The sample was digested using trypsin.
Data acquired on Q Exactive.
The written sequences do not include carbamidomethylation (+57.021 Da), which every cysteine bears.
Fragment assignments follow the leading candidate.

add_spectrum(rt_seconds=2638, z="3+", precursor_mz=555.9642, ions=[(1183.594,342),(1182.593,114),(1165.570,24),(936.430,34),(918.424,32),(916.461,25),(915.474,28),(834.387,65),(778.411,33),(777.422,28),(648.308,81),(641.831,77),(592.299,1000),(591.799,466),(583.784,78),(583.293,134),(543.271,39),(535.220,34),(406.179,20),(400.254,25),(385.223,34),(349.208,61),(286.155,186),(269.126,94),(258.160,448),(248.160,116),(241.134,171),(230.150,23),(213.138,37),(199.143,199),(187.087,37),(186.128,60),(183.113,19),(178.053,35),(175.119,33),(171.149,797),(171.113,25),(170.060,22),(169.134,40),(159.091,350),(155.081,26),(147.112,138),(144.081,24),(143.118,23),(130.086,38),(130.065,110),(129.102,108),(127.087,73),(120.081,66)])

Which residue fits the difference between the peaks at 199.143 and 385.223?
They sit 186.080 apart, and that matches tryptophan (W) (residue mass 186.079).

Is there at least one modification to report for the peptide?
No, none.

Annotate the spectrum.
171.15 → a2
591.80 → y10++
258.16 → internal VW-CO
159.09 → W immonium
199.14 → b2
286.16 → internal VW
147.11 → y1
248.16 → y2
1182.59 → y10
129.10 → y1-H2O
269.13 → internal PGN
648.31 → internal PGNHEL
127.09 → internal PG-CO
349.21 → y3
543.27 → y9++
130.09 → y1-NH3
385.22 → b3
777.42 → y6
155.08 → internal PG
1165.57 → y10-NH3
230.15 → y2-H2O
406.18 → internal PGNH

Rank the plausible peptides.
VVWVPGNHELWTTK
Confidence in the match: 99%
Could also be: -

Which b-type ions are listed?
b2 and b3.